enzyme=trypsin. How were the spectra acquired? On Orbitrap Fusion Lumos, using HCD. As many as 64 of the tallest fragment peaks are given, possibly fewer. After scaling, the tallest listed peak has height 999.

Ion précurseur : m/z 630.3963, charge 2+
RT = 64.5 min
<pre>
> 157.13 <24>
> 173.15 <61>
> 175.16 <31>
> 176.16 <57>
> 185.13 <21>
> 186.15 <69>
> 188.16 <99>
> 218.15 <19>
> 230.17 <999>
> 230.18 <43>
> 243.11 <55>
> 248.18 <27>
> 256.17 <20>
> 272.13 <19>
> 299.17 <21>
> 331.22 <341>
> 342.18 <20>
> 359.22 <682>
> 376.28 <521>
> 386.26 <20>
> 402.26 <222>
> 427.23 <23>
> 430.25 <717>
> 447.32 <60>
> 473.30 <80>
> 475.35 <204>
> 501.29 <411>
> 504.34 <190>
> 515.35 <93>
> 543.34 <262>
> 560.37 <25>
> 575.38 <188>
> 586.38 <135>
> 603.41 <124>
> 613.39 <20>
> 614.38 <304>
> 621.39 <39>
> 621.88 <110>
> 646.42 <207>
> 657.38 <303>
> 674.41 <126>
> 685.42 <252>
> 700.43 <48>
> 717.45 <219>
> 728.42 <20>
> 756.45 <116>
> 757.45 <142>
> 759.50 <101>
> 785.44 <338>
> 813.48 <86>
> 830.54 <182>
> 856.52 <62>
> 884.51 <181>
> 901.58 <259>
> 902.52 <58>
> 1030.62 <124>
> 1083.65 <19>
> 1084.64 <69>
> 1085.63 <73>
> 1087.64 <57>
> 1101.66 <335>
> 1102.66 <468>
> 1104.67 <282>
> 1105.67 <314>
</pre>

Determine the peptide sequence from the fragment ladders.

At charge 2+, a precursor m/z of 630.3963 gives a neutral mass of 1258.778 Da.

The y ions, taken from the C-terminus, build up from water plus a proton (19.018):
y1 376.28: +357.26 = K(+229.16)
y2 447.32: +71.04 = A
y3 504.34: +57.02 = G
y4 575.38: +71.04 = A
y5 646.42: +71.04 = A
y6 759.50: +113.08 = L/I
y7 830.54: +71.04 = A
y8 901.58: +71.04 = A
Step from the final y ion to the whole peptide (MH+): 358.21 = E with the terminal +229.16

b ions, from the N-terminus, starting at a proton (1.007):
b1 359.22: +358.21 = E with the terminal +229.16
b2 430.25: +71.03 = A
b3 501.29: +71.04 = A
b4 614.38: +113.09 = L/I
b5 685.42: +71.04 = A
b6 756.45: +71.03 = A
b7 813.48: +57.03 = G
b8 884.51: +71.03 = A
MH+ less water exceeds the last b ion by 357.26, corresponding to K(+229.16)

The matched peptide reads (tmt)-EAALAAGAK(tmt) and has a calculated mass of 1258.765 Da. These steps cannot tell L from I.

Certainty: firm, 99%
Labelled peaks: 376.28 (y1), 447.32 (y2), 504.34 (y3), 575.38 (y4), 646.42 (y5), 759.50 (y6), 830.54 (y7), 901.58 (y8), 359.22 (b1), 430.25 (b2), 501.29 (b3), 614.38 (b4), 685.42 (b5), 756.45 (b6), 813.48 (b7), 884.51 (b8), 331.22 (a1), 402.26 (a2), 473.30 (a3), 586.38 (a4), 856.52 (a8), 621.39 (p-H2O++), 621.88 (p-NH3++), 157.13 (int. AL-CO), 185.13 (int. AL), 256.17 (int. AAL), 230.17 (intact tag)